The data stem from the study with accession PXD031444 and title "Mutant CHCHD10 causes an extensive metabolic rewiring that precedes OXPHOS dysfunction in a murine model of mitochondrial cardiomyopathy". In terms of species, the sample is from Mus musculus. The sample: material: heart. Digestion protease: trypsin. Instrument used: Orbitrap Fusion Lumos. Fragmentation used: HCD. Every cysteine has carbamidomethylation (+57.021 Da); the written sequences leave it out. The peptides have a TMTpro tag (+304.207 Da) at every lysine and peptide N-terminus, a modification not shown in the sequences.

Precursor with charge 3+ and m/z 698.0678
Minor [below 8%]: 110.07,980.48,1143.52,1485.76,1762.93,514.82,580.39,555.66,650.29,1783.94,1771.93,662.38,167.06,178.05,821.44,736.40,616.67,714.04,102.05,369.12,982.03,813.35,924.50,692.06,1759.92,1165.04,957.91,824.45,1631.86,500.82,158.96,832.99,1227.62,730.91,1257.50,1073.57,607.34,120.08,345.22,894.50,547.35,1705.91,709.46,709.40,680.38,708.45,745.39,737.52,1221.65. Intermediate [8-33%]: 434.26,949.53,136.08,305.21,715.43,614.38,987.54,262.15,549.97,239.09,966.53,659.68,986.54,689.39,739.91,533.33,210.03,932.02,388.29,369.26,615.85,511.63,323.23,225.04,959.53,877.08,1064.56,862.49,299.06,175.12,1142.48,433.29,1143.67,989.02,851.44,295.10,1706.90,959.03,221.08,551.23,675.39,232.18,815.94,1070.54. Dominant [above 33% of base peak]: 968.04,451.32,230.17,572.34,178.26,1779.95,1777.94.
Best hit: KQYDSFTYK
Conf.: 99%
Alternative assignments: n/a
Modified residues: only the fixed ones
Formula: C79[13C]21H153N15[15N]6O26
Theoretical neutral mass: 2091.1822 Da
Matched intensity: 29%
Source protein: Transmembrane emp24 domain-containing protein 3 (Tmed3, Q78IS1)
Precursor neutral mass: 2091.182 Da
Order taken from the database: none
Annotated peaks: 451.32 [y1]; 572.34 [b4^2]; 949.53 [y5]; 136.08 [Y immonium]; 305.21 [whole tag]; 715.43 [y3]; 614.38 [y2]; 689.39 [b6^2]; 739.91 [b7^2]; 369.26 [b1^2]; 615.85 [b5^2]; 1064.56 [y6]; 862.49 [y4]; 433.29 [b2^2]; 1143.67 [b4]; 514.82 [b3^2]; 821.44 [b8^2]; 692.06 [p-H2O^3]; 1227.62 [y7]; 730.91 [b7-H2O^2]; 607.34 [b5-NH3^2]; 120.08 [F immonium]; 680.38 [b6-H2O^2]; 737.52 [b1]